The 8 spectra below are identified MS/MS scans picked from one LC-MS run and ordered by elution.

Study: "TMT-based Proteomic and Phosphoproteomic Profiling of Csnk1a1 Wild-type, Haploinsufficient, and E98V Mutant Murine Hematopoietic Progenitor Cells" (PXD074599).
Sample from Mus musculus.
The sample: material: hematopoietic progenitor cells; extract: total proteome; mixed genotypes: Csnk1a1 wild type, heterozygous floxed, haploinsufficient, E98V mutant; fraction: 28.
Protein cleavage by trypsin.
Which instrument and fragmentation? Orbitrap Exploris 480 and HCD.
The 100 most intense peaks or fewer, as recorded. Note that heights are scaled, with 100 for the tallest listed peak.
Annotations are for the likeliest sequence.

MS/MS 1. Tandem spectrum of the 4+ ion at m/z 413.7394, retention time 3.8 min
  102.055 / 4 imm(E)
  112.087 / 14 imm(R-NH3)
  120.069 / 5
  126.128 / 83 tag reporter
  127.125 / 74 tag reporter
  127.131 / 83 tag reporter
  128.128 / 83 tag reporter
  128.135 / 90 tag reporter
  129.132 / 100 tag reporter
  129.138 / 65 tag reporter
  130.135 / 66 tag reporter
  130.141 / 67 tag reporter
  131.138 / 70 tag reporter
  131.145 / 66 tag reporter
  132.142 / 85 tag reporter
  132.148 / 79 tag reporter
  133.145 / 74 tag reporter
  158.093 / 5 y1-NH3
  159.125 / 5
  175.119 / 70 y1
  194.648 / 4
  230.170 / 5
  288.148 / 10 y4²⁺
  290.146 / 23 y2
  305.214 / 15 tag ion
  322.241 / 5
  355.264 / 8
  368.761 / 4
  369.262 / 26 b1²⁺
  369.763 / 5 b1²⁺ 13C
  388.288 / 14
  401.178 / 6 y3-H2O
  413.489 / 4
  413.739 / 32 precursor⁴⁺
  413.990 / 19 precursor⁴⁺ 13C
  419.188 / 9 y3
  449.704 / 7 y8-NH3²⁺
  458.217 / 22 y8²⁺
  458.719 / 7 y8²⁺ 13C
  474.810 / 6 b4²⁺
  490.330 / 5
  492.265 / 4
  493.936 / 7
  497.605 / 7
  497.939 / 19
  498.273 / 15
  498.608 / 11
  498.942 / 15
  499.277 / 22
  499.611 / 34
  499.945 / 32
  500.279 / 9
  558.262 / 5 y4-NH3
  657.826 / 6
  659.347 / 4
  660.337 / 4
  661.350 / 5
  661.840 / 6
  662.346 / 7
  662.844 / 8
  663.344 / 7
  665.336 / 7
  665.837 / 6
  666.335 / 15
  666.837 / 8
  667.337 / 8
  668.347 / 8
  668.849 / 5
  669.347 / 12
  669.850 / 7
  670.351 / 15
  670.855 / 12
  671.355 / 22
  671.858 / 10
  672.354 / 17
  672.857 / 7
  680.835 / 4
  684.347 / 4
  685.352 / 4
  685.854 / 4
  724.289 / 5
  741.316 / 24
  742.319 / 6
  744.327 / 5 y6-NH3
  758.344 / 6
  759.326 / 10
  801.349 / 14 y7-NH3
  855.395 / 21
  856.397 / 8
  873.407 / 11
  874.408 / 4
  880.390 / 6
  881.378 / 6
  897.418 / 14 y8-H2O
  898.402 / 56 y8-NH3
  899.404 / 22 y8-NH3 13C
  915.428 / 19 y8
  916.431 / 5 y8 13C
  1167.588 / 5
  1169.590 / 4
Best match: [TMTpro]-K[TMTpro]PGGEREDR
ID confidence: very high, 99%
Lower-ranked matches: none close

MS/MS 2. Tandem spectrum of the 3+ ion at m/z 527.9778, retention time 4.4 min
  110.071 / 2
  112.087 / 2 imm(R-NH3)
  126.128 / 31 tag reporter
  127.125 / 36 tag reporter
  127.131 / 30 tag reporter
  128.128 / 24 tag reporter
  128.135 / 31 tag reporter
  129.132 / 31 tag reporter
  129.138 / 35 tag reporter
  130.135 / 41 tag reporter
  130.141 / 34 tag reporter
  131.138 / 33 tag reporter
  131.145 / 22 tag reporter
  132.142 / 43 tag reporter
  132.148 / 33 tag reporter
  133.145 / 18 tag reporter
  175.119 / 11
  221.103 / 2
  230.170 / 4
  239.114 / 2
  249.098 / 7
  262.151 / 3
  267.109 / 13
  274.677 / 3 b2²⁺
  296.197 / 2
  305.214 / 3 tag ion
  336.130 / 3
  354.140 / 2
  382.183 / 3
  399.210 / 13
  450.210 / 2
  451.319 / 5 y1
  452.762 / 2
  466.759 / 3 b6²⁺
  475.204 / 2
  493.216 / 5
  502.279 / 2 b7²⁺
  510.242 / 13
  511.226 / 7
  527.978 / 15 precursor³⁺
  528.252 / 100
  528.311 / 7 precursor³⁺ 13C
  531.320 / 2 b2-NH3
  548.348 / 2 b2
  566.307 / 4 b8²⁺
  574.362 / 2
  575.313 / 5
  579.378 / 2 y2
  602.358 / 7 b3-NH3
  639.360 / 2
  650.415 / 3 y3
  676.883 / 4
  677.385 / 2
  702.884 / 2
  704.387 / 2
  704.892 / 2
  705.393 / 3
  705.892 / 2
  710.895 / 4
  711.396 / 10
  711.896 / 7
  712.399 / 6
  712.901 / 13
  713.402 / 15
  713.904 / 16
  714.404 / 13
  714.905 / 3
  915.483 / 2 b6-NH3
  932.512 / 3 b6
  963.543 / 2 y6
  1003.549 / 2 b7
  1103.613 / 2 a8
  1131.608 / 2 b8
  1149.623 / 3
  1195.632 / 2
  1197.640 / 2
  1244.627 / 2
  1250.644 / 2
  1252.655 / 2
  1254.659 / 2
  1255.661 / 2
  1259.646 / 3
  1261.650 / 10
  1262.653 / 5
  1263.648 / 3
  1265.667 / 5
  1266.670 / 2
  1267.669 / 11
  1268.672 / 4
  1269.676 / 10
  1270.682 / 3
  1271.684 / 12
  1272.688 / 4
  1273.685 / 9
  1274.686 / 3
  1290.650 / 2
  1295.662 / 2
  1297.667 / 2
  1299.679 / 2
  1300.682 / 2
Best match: [TMTpro]-SRAPSEAQK[TMTpro]
ID confidence: high, 90%
Lower-ranked matches: none close

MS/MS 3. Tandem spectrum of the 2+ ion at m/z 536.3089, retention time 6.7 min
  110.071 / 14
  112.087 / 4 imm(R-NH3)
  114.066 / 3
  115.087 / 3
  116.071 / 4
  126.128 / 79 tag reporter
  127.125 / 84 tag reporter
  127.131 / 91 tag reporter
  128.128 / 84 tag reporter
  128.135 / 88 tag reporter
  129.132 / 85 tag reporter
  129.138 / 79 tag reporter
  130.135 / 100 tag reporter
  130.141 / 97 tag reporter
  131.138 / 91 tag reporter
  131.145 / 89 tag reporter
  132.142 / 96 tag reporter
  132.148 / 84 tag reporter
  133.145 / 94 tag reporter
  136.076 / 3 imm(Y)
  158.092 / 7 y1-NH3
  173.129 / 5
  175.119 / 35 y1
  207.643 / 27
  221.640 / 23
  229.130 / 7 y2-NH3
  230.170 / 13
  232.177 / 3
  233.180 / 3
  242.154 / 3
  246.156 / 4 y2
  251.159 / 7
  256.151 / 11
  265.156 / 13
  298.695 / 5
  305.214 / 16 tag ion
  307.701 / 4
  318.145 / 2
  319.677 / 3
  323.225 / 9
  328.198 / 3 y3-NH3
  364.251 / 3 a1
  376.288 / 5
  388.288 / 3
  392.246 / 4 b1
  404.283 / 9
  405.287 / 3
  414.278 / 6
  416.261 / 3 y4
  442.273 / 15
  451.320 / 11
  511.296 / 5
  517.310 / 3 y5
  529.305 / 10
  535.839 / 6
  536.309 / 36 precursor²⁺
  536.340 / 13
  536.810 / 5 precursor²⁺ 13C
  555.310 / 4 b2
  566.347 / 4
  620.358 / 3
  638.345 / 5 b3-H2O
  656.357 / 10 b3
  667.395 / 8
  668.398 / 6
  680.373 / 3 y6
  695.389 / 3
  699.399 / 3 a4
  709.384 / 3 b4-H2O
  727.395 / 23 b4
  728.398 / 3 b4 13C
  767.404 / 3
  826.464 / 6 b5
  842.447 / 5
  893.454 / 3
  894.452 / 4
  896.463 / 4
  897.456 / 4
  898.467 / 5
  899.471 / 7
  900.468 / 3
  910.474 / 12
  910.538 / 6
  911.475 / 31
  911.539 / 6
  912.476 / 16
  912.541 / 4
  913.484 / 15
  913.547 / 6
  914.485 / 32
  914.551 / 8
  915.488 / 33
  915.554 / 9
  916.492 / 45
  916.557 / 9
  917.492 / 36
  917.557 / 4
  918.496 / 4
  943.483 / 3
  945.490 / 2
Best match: [TMTpro]-SYTAVAR
ID confidence: very high, 99%
Lower-ranked matches: none close

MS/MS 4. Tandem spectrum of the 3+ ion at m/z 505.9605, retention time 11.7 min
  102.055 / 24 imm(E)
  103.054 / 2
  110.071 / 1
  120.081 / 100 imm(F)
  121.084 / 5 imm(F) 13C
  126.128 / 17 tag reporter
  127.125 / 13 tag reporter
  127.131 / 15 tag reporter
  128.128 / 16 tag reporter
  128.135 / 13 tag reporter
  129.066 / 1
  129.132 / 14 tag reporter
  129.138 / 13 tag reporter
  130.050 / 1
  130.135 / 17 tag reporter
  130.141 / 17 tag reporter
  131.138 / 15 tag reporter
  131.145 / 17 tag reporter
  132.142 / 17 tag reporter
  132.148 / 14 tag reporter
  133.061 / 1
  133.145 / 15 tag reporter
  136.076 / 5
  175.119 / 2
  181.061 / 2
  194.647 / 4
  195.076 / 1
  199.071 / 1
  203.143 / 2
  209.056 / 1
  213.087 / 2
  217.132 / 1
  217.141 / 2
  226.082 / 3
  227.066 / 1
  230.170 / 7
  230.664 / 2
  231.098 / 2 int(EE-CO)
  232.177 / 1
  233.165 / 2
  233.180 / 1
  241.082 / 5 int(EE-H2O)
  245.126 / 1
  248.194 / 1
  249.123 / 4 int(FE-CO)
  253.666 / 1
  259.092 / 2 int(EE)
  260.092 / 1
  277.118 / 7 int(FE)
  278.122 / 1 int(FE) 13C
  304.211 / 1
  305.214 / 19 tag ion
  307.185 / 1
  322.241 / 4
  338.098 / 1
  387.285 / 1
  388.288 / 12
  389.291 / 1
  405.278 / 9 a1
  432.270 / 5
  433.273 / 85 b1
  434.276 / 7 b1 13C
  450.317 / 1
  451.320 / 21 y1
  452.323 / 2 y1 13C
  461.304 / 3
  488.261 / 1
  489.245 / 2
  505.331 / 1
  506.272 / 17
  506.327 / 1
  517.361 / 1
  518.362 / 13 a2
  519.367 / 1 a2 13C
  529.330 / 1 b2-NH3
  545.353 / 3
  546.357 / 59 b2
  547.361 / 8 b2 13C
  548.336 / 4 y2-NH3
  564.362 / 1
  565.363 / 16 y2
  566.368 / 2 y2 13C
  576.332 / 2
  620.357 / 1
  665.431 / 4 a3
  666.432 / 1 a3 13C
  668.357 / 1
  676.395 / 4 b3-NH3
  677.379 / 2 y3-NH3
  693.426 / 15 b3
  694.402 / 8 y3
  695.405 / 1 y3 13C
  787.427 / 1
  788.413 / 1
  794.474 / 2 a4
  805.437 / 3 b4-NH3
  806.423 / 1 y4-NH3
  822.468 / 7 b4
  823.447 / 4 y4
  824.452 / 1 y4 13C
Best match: [TMTpro]-QIFEENK[TMTpro]
ID confidence: very high, 99%
Lower-ranked matches: none close

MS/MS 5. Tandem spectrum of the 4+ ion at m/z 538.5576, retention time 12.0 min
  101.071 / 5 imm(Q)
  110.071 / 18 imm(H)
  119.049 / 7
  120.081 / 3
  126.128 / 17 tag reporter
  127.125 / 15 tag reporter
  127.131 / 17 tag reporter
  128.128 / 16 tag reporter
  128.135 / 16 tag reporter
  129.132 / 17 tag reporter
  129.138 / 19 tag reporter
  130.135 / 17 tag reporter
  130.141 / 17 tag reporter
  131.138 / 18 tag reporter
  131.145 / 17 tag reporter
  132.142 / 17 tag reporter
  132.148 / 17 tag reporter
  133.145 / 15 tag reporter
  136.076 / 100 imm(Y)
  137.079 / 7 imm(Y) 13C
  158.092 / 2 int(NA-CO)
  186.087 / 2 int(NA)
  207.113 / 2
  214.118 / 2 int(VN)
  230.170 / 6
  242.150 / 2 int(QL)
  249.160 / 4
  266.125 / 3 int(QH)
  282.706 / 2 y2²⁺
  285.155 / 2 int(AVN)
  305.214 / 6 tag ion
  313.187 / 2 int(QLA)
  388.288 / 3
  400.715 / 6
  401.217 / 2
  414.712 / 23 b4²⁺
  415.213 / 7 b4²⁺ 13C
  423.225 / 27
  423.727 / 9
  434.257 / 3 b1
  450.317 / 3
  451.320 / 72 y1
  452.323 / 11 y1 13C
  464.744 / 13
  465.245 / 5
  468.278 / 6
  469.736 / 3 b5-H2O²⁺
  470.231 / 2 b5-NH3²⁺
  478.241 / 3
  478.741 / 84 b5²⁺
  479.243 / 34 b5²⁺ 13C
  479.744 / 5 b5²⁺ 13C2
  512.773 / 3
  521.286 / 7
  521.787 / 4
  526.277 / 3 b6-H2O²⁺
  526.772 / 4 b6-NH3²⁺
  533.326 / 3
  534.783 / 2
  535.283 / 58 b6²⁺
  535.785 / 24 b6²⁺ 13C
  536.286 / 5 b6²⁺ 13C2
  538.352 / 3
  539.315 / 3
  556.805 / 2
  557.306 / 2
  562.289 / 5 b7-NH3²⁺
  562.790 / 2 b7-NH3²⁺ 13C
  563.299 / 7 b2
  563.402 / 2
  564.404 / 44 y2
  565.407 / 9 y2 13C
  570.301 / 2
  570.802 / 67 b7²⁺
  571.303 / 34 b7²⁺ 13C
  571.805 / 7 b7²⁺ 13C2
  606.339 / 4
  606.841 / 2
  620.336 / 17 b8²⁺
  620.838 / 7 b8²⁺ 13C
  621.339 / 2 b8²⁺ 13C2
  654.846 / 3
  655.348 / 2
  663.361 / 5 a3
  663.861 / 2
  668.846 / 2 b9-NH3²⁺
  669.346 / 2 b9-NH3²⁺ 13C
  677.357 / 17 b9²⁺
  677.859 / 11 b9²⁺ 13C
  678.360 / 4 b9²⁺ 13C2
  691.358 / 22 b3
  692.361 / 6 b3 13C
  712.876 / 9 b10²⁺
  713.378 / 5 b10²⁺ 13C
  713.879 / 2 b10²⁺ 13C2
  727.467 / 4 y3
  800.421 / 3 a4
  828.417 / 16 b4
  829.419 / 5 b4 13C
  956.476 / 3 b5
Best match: [TMTpro]-EEQHQLAVNAYLK[TMTpro]
ID confidence: very high, 99%
Lower-ranked matches: none close

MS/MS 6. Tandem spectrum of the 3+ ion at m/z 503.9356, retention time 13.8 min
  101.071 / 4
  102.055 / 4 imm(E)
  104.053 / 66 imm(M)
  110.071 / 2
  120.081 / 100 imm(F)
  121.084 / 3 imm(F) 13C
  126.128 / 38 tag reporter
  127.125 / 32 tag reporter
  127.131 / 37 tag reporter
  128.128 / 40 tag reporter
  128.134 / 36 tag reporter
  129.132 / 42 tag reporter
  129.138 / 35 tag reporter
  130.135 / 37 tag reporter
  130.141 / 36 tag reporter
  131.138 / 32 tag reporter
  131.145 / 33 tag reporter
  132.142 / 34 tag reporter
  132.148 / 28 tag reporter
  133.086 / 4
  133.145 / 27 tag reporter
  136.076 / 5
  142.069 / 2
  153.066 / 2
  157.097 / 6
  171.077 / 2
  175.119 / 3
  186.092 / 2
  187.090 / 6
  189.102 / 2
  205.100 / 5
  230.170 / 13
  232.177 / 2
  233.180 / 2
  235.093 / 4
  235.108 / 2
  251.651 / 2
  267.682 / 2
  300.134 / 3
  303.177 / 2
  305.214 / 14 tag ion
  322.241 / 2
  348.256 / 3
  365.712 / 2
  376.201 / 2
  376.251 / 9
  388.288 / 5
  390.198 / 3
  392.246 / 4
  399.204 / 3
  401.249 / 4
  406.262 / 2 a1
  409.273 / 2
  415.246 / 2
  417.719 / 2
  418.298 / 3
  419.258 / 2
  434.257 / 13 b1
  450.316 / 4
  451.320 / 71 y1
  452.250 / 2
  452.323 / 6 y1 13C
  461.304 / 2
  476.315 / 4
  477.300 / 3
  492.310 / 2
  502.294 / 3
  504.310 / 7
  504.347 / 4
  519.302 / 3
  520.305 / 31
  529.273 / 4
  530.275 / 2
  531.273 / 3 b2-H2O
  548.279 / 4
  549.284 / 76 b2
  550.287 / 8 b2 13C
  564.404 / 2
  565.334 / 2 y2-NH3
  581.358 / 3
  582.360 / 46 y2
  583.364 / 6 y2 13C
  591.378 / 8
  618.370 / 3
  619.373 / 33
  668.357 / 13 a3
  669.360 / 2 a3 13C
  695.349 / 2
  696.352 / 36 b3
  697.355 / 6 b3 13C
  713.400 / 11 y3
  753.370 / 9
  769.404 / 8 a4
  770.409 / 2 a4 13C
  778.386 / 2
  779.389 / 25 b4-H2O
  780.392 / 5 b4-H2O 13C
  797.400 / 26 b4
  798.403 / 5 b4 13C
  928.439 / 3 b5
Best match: [TMTpro]-EDFTMMK[TMTpro]
ID confidence: very high, 98%
Lower-ranked matches: none close

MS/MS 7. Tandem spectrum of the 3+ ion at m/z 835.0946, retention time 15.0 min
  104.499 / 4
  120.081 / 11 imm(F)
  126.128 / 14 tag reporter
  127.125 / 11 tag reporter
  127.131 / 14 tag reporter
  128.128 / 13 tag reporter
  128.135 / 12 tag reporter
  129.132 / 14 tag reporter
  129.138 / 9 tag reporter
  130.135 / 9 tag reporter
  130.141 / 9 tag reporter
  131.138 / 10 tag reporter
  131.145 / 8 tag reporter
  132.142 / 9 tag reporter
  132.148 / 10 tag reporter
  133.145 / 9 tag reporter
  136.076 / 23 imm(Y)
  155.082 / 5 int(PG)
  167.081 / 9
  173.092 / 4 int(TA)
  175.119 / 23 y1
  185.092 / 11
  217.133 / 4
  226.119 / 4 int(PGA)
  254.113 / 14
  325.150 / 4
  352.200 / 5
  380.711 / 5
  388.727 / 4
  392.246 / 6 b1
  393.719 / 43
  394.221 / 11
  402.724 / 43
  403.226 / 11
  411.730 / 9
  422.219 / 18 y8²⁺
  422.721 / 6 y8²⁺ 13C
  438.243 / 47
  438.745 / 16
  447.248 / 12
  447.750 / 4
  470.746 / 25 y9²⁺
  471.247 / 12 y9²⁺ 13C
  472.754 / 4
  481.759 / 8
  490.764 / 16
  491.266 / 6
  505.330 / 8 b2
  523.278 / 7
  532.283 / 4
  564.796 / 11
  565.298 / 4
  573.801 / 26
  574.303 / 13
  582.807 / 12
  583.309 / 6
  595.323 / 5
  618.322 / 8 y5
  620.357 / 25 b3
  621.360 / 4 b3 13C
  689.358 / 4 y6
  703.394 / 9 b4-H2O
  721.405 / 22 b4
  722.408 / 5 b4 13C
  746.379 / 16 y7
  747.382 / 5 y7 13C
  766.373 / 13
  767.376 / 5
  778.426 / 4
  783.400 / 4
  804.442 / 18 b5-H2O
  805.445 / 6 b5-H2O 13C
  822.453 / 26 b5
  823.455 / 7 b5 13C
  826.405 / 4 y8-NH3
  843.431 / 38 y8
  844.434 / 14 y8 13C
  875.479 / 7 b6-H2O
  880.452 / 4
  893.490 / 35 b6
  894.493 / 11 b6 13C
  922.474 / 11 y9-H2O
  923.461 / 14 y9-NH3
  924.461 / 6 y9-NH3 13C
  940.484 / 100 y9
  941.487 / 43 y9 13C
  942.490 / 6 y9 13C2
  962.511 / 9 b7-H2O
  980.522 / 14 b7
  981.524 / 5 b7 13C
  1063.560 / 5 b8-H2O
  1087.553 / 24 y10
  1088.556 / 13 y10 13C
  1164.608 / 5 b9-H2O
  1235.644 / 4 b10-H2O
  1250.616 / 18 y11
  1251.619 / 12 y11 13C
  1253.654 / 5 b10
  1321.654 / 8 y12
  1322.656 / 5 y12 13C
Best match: [TMTpro]-SLDTTASTTAYFPPGATLNDR
ID confidence: very high, 99%
Lower-ranked matches: none close

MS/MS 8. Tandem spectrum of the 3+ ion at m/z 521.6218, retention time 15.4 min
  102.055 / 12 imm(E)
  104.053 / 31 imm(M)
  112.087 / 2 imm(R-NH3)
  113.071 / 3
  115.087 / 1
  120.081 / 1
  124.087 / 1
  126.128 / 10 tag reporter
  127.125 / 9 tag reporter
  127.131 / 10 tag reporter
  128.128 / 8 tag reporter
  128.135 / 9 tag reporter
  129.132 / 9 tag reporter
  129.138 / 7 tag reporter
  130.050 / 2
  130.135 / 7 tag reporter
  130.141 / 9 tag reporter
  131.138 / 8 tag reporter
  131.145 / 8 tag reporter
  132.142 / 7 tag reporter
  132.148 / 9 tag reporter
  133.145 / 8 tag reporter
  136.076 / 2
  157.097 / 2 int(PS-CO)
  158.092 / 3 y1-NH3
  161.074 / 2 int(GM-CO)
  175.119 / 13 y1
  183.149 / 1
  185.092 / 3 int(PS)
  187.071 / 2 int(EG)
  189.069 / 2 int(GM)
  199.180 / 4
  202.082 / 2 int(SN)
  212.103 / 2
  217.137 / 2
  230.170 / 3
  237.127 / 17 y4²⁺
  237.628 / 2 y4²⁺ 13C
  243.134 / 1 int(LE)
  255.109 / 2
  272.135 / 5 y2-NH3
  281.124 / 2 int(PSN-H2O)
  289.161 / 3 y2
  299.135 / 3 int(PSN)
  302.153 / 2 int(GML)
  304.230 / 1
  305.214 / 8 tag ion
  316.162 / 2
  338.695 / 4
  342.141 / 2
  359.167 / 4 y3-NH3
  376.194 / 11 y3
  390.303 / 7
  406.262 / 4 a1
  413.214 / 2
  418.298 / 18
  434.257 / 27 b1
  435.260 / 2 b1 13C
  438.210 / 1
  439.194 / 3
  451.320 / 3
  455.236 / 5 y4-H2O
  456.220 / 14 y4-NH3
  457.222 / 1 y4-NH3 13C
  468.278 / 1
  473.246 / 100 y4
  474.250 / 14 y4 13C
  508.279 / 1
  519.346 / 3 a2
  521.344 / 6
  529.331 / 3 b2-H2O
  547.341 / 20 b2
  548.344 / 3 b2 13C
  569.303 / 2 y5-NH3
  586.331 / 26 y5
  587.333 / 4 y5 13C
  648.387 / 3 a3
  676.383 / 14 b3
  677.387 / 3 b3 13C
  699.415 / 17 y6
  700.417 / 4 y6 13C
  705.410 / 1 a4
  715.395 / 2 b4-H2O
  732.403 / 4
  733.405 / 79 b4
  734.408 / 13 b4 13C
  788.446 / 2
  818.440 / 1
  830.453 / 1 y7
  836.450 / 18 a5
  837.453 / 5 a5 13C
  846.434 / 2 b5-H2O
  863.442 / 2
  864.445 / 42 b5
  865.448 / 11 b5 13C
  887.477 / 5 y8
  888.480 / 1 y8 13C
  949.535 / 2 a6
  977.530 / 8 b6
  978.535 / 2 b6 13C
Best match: [TMTpro]-ELEGMLLPSNR
ID confidence: very high, 99%
Lower-ranked matches: none close